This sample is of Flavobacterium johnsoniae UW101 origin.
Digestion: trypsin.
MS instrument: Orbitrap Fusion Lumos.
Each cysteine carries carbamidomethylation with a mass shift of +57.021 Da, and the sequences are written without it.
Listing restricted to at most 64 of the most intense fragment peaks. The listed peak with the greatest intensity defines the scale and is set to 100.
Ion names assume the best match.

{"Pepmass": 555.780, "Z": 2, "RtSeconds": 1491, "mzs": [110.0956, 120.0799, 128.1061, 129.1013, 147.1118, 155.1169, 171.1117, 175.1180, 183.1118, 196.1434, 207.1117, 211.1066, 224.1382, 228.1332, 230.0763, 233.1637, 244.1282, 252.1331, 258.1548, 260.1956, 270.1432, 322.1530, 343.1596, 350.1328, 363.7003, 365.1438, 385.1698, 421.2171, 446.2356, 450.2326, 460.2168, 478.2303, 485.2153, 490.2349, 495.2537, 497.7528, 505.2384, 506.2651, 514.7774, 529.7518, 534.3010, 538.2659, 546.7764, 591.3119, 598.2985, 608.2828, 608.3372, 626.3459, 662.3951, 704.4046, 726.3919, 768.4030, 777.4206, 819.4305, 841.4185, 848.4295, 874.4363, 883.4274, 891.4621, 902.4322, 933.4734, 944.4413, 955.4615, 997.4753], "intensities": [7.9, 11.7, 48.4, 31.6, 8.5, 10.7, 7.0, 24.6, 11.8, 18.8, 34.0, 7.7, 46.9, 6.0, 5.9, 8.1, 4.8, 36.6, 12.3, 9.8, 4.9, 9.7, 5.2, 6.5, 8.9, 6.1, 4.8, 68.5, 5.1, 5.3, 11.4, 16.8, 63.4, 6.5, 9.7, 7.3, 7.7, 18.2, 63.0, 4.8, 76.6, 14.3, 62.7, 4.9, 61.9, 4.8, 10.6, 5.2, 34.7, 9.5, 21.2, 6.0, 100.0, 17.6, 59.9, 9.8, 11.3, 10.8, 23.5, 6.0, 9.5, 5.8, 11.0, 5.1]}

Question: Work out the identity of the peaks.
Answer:
* 175.1180 = y1 +R
* 322.1530 = y2 +M(+15.99)
* 485.2153 = y3 +Y
* 598.2985 = y4 +I
* 726.3919 = y5 +K
* 363.7003 = y5^2+
* 841.4185 = y6 +D
* 421.2171 = y6^2+
* 955.4615 = y7 +N
* 478.2303 = y7^2+
* 270.1432 = b2 +(+42.01)-LN
* 385.1698 = b3 +D
* 626.3459 = b5 +KI
* 258.1548 = y2-CH4SO
* 534.3010 = y4-CH4SO
* 662.3951 = y5-CH4SO
* 777.4206 = y6-CH4SO
* 891.4621 = y7-CH4SO
* 446.2356 = y7-CH4SO^2+
* 252.1331 = b2-H2O
* 495.2537 = b4-H2O
* 608.3372 = b5-H2O
* 460.2168 = b7-NH3^2+
* 128.1061 = a1
* 546.7764 = precursor-H2O^2+
* 230.0763 = internal ND
* 244.1282 = internal DK

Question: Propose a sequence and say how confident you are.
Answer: (+42.01)-LNDKIYM(+15.99)R
Confidence in the match: 90%
Also possible: none found